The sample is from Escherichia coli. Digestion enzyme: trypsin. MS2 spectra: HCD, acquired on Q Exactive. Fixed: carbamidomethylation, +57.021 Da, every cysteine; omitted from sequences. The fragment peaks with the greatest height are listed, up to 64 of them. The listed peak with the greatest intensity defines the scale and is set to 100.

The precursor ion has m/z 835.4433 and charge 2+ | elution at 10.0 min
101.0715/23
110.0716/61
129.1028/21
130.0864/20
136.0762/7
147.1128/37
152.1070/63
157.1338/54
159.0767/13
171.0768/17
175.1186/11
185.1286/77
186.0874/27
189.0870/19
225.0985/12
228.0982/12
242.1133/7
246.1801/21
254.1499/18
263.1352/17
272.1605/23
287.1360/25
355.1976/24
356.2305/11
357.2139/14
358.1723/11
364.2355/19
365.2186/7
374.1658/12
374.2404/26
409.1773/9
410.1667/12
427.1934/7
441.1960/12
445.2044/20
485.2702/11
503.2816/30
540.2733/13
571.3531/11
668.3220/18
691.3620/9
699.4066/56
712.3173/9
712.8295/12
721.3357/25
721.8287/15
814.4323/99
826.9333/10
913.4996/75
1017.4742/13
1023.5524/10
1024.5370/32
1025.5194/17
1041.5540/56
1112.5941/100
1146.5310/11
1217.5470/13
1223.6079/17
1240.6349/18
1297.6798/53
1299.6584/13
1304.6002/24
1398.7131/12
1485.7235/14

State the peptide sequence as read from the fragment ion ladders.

From precursor m/z 835.4433 and charge 2+, the neutral mass comes to 1668.872 Da.

y series, read from the C-terminus, beginning at water plus a proton (19.018):
y1 147.1128: +128.0950 = K
y2 246.1801: +99.0673 = V
y3 374.2404: +128.0603 = Q
y4 503.2816: +129.0412 = E
y(n) 699.4066: +196.1250 = a gap that could be P + V
y(n) 814.4323: +115.0257 = D
y(n) 913.4996: +99.0673 = V
y(n) 1041.5540: +128.0544 = Q
y(n) 1112.5941: +71.0401 = A
y(n) 1297.6798: +185.0857 = a gap that could be A + N, or G + Q
y(n) 1398.7131: +101.0333 = T
Step from the final y ion to the whole peptide (MH+): 271.17 = residues left unassigned

b series read N-terminus first; origin at a proton (1.007):
b2 185.1286: +184.1213 = a gap that could be A + L/I
b3 272.1605: +87.0319 = S

So far the sequence reads [184.1213]ST[185.0857]AQVD[196.1250]EQVK, with masses in place of the unread parts.

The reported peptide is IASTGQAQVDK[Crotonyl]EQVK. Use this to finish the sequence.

The gap of 184.1213 is IA, calculated 184.121.
The gap of 185.0857 is GQ, calculated 185.080.
The gap of 196.1250 is K[Crotonyl], calculated 196.121.
Its calculated mass is 1668.868 Da, and the precursor gives 1668.872.

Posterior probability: 0.90
Assignments: 147.11 y1+, 246.18 y2+, 374.24 y3+, 503.28 y4+, 699.41 y5+, 814.43 y6+, 913.50 y7+, 1041.55 y8+, 1112.59 y9+, 1297.68 y11+, 1398.71 y12+, 185.13 b2+, 272.16 b3+, 129.10 y1-H2O+, 130.09 y1-NH3+, 356.23 y3-H2O+, 357.21 y3-NH3+, 485.27 y4-H2O+, 1023.55 y8-H2O+, 1024.54 y8-NH3+, 254.15 b3-H2O+, 355.20 b4-H2O+, 540.27 b6-H2O+, 157.13 a2+, 826.93 p-NH3++, 159.08 internal-AS, 171.08 internal-ST-H2O, 186.09 internal-GQ, 189.09 internal-ST, 287.14 internal-TGQ, 358.17 internal-TGQA, 374.17 internal-STGQ, 441.20 internal-DK[Crotonyl]E, 101.07 imm. Q